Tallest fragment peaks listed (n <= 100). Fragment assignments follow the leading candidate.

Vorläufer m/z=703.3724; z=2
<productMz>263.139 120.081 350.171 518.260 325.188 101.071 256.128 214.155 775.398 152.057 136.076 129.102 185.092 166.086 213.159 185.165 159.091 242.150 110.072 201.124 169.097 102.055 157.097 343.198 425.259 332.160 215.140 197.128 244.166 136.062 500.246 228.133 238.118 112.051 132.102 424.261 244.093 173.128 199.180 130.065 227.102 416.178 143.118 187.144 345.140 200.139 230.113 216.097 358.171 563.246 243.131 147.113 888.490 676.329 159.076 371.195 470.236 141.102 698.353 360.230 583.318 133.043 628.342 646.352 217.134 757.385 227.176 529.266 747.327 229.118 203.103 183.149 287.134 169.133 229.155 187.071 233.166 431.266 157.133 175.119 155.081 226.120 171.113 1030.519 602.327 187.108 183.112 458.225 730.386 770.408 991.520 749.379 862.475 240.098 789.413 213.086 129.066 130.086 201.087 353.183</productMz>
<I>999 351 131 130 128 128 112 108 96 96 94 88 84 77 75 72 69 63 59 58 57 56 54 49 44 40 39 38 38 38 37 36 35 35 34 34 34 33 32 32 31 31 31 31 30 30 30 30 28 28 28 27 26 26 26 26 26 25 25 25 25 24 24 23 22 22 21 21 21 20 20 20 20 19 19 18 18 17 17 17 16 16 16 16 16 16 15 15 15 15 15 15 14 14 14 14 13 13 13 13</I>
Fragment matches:
immonium Q	101.071
immonium E	102.055
immonium F	120.081
PA-CO internal	141.102
SP-CO internal	157.097
AS internal	159.076
y1	166.086
PA internal	169.097
SP internal	185.092
a2	185.165
b2	213.159
SQ internal	216.097
PAS-H2O internal	238.118
PAS internal	256.128
y2	263.139
ASQ internal	287.134
y3-H2O	332.160
SQE internal	345.140
y3	350.171
PASP internal	353.183
b3	360.230
QEI internal	371.195
ASQE internal	416.178
b4	431.266
SQEI internal	458.225
y5-H2O	500.246
y5	518.260
b6-H2O	628.342
b6	646.352
b7-H2O	757.385
b7	775.398
b8	888.490
Possible sequences:
1) VLFASQEIPASPF, probability 0.99
Theoretical neutral mass: 1404.7289 Da | Protein match: Filamin-B (Flnb, Q80X90) | Residues: 823-835 | Protein's organism: Mus musculus | Measured neutral mass: 1404.730 Da | Cleavage: one end was not made by the enzyme | Stretches of unproven order: V1-L2, S5-Q6, P9-A10

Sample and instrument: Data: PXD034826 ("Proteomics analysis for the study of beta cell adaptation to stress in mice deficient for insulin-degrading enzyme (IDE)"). Organism(s): Mus musculus. The study asks how deficiency of insulin-degrading enzyme (IDE) affects protein homeostasis and the unfolded protein response in pancreatic beta cells. Islets from three IDE knockout and three wild-type non-obese diabetic (NOD) mice were compared by label-free proteomics, each sample injected three times. Islets (~100 per mouse) lysed in RIPA, ethanol-precipitated, reduced/alkylated (TCEP/CAA), trypsin digested; nanoLC on 50 cm C18 column, 180 min gradient, Q Exactive Plus, top-10 data-dependent HCD, triplicate injections. Sample details: strain: NOD; material: pancreatic islets. The digest was prepared with trypsin. The software merged each recognised isotope cluster into one peak at charge 1.